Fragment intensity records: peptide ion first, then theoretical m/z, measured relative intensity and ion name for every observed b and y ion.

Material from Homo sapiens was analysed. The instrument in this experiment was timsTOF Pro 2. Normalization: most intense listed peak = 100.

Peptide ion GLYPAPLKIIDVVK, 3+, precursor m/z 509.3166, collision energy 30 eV
334.176 36 b3+
345.250 19 y3+
407.773 68 y7++
460.277 100 y4+
464.315 32 y8++
512.842 64 y9++
548.360 34 y10++
573.361 58 y5+
596.887 55 y11++
678.419 39 y12++
686.445 56 y6+
814.540 61 y7+
927.624 56 y8+
953.582 15 b9+
1024.677 15 y9+
1095.714 21 y10+
1181.693 41 b11+

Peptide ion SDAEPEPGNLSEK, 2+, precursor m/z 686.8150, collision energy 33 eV
203.066 6 b2+
274.103 19 b3+
276.155 3 y2+
363.187 4 y3+
403.146 20 b4+
476.271 4 y4+
500.199 3 b5+
590.314 5 y5+
629.241 6 b6+
647.336 4 y6+
726.294 1 b7+
744.389 75 y7+
873.431 10 y8+
897.358 3 b9+
970.484 100 y9+
1010.443 7 b10+
1099.527 5 y10+
1170.564 1 y11+
1226.517 2 b12+
1285.591 2 y12+

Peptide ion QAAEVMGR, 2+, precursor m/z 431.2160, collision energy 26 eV
232.140 31 y2+
363.181 87 y3+
462.249 100 y4+
499.251 38 b5+
591.292 62 y5+
662.329 98 y6+
733.366 72 y7+

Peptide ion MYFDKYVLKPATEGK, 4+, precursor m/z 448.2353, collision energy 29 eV
333.177 43 y3+
434.225 36 y4+
474.220 23 b7++
505.262 50 y5+
602.314 100 y6+
730.409 27 y7+
942.562 23 y9+